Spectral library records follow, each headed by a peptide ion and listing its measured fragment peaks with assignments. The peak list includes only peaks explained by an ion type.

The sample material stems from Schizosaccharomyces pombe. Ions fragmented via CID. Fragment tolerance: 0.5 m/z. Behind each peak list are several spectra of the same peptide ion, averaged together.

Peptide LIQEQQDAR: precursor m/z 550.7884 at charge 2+
175.2	7	y1
199.2	15	a2
227.2	14	b2
246.2	41	y2
309.3	3	y5++
355.2	13	b3
361.2	23	y3
428.9	95	y7-H2O++
437.8	100	y7++
472.2	3	y4-NH3
484.3	11	b4
485.4	4	b4 13C
489.3	32	y4
490.3	4	y4 13C
494.3	11	y8++
541.6	38	parent-H2O++
594.3	3	b5-H2O
599.4	3	y5-H2O
600.3	3	y5-NH3
612.3	16	b5
617.3	30	y5
618.4	5	y5 13C
723.4	3	b6-NH3
728.4	4	y6-H2O
740.4	9	b6
746.4	68	y6
747.4	12	y6 13C
838.4	4	b7-NH3
855.4	29	b7
857.4	17	y7-NH3
858.3	4	y7-NH3 13C
874.4	92	y7
875.4	20	y7 13C
909.4	2	b8-NH3
926.4	7	b8
927.6	2	b8 13C
Assignment confidence: 0.99

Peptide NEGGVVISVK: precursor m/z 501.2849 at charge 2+
216.1	5	a2
226.1	14	b2-H2O
244.1	17	b2
301.2	4	b3
333.3	10	y3
358.2	3	b4
440.3	4	b5-NH3
446.3	8	y4
457.3	9	b5
492.5	38	parent-H2O++
539.2	3	b6-NH3
545.4	27	y5
546.5	2	y5 13C
556.4	3	b6
644.5	6	y6
652.4	5	b7-NH3
653.6	1	b7-NH3 13C
669.3	4	b7
701.5	10	y7
758.5	100	y8
759.4	12	y8 13C
Assignment confidence: 0.99

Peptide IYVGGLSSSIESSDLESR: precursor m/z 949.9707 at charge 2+
391.3	12	y3
504.3	18	y4
575.4	9	a6
603.4	16	b6
619.3	20	y5
672.4	16	b7-H2O
690.3	8	b7
706.4	31	y6
707.4	9	y6 13C
759.4	10	b8-H2O
762.4	8	y15++
793.4	82	y7
794.4	22	y7 13C
803.0	17	y16-H2O++
812.1	48	y16++
846.4	9	b9-H2O
864.4	8	b9
904.4	19	y8-H2O
922.4	100	y8
923.5	33	y8 13C
940.8	11	parent-H2O++
959.5	8	b10-H2O
1035.5	46	y9
1036.5	14	y9 13C
1088.5	14	b11-H2O
1106.6	17	b11
1107.5	11	b11 13C
1122.5	54	y10
1123.5	16	y10 13C
1193.7	8	b12
1209.5	57	y11
1210.6	19	y11 13C
1278.6	10	y12-H2O
1296.5	91	y12
1297.5	34	y12 13C
1395.7	13	b14
1466.7	16	y14
1467.6	8	y14 13C
1508.7	12	b15
1523.7	38	y15
1524.7	18	y15 13C
1622.8	9	y16
Assignment confidence: 0.99